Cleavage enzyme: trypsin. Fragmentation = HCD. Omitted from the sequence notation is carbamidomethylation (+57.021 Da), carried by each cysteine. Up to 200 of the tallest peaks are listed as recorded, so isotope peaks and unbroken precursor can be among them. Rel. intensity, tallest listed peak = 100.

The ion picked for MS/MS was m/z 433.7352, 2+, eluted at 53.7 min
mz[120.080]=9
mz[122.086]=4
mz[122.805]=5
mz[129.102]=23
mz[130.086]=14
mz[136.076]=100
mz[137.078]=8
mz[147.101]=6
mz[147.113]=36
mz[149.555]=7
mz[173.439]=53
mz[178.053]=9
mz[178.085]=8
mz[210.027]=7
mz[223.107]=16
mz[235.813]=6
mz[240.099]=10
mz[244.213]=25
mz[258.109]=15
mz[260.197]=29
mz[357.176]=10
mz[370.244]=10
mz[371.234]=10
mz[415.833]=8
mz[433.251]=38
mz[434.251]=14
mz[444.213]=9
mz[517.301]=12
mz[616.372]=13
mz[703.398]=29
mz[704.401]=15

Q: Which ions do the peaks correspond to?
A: 136.076 (immonium Y); 147.113 (y1); 703.398 (y6); 260.197 (y2); 129.102 (y1-H2O); 223.107 (a2); 258.109 (internal EQ); 704.401 (y6 isotope); 130.086 (y1-NH3); 616.372 (y5); 517.301 (y4); 357.176 (internal VEQ); 240.099 (internal EQ-H2O); 370.244 (y3-H2O); 137.078 (immonium Y isotope)

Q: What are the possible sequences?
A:
  YSVEQLK [98%]